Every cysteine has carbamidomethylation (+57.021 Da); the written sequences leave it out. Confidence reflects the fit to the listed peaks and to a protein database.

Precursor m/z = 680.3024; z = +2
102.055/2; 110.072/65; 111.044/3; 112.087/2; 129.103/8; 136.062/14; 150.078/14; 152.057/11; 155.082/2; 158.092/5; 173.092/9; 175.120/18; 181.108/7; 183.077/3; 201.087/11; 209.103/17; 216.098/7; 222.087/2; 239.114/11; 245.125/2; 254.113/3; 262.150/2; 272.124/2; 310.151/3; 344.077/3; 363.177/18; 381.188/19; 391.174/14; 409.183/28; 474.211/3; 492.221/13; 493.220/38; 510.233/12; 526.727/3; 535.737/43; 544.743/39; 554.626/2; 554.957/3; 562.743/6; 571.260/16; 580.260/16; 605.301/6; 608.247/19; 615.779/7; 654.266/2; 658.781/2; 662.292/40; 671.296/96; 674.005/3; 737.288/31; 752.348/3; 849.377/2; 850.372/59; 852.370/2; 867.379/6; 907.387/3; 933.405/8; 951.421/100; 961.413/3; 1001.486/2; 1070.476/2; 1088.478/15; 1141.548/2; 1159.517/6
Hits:
- EAAHTLEDCASR | 99%
Modified residues: only the fixed ones; Molecular formula: C53H86N18O22S; Explained intensity: 83%; Protein match: Kinesin light chain 2 (KLC2, Q9H0B6); Neutral mass: 1358.590 Da; Stretches of unproven order: C9-A10
Assigned peaks: a1+ = 102.055; immonium H = 110.072; immonium R-NH3 = 112.087; y1-NH3+ = 158.092; a2+ = 173.092; y1+ = 175.120; internal AH-CO = 181.108; b2-H2O+ = 183.077; b2+ = 201.087; internal AH = 209.103; internal HT = 239.114; y2-NH3+ = 245.125; b3-H2O+ = 254.113; y2+ = 262.150; b3+ = 272.124; internal AHT = 310.151; a4+ = 381.188; b4-H2O+ = 391.174; b4+ = 409.183; b5-H2O+ = 492.221; y4+ = 493.220; b5+ = 510.233; y9-H2O++ = 535.737; y9++ = 544.743; y10-H2O++ = 571.260; y10++ = 580.260; b6-H2O+ = 605.301; y5+ = 608.247; y11++ = 615.779; prec-H2O++ = 671.296; y6+ = 737.288; b7+ = 752.348; b8-H2O+ = 849.377; y7+ = 850.372; b8+ = 867.379; y8-H2O+ = 933.405; y8+ = 951.421; y9-H2O+ = 1070.476; y9+ = 1088.478; y10+ = 1159.517

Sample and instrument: Sampled organism(s): Homo sapiens. Sample conditions: run type: fraction series; strain: Hep3B; material: cells; health: hepatocellular carcinoma; method: Q Exactive, data-dependent LC-MS/MS; fraction: fraction 14. Ion dissociation was performed by HCD.